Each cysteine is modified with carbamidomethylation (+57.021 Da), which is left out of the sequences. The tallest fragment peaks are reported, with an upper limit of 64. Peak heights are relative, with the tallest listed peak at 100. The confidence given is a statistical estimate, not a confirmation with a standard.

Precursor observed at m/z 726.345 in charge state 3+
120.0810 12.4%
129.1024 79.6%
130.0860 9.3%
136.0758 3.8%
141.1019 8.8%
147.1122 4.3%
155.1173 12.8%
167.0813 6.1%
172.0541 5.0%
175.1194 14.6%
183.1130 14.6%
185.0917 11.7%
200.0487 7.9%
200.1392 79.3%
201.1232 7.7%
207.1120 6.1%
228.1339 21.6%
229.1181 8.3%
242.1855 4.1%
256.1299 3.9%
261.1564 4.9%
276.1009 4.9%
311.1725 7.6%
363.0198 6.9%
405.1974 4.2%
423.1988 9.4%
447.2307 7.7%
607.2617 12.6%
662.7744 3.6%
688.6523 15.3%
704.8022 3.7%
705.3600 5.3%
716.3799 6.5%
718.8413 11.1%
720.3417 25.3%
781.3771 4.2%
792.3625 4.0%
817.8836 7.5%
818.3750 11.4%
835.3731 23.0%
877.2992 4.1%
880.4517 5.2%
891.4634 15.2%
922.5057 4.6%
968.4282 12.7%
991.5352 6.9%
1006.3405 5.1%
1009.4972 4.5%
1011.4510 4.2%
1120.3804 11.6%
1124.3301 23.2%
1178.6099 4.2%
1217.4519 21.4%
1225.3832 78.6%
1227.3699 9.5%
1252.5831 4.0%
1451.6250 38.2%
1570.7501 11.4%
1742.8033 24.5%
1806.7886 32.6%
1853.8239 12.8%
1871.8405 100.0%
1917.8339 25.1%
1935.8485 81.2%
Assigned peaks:
  175.1194 y1
  242.1855 b2
  688.6523 y16+++
  716.3799 y5
  720.3417 precursor-H2O+++
  817.8836 y12++
  968.4282 y15++
  1570.7501 y12-CH4SO
  1742.8033 y14-CH4SO
  1806.7886 y14
  1871.8405 y15-CH4SO
  1917.8339 y15-H2O
  1935.8485 y15
Possible sequences:
1) IKEGDDREEM(ox)ELNQIWR (very likely, 90%)
Modified residues: oxidation on M10 | Molecular formula: C91H145N27O33S | Monoisotopic mass: 2176.0219 Da | Share of listed intensity explained: 35% | Backbone bonds with an ion: 6 of 16 | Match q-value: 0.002 | Species: Drosophila melanogaster | Observed mass: 2176.013 Da | Residues the ladder does not order: G4-D5, D6-L12, N13-W16

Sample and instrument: The sample under study is from Drosophila melanogaster. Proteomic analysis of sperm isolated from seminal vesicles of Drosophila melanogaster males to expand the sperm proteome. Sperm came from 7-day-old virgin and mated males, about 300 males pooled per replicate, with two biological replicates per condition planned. The sample: strain: w1118; material: sperm from seminal vesicles; time: 7 days old; medium: cornmeal medium. Digestion was done with trypsin. The mass spectrometer was Q Exactive.